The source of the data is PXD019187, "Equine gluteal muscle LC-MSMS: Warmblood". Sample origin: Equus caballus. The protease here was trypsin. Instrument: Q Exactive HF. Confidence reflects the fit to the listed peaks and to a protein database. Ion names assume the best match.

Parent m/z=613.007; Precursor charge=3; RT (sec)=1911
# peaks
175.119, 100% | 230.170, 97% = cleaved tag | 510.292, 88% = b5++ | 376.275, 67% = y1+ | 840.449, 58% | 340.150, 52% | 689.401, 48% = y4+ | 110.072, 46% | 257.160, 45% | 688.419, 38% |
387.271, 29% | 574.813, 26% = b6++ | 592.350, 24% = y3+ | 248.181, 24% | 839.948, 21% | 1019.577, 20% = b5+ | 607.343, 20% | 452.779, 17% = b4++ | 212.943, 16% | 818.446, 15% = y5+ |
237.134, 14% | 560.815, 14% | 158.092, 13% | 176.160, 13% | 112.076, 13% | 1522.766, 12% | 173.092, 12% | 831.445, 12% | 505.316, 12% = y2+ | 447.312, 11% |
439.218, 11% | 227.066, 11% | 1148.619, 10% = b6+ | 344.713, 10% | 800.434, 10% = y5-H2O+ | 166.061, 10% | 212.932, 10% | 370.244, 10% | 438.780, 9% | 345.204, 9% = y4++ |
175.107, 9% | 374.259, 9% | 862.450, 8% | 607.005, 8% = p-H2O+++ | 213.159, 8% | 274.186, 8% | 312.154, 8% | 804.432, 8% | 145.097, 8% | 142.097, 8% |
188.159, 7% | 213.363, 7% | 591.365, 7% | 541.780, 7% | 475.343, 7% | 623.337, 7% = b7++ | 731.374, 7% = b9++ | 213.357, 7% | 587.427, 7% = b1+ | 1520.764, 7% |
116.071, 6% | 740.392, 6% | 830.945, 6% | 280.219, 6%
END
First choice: [TMT6plex]-K[TMT6plex]TSEDEPSEK[TMT6plex] (prob. 99%)
Modifications: a TMT 6/10/11-plex tag on the N-terminus, a TMT 6/10/11-plex tag on K1 and a TMT 6/10/11-plex tag on K10
Intensity explained: 38%
Backbone bonds with an ion: 7 of 9
Neutral mass: 1835.999 Da
Order not shown by the fragments: T2-E4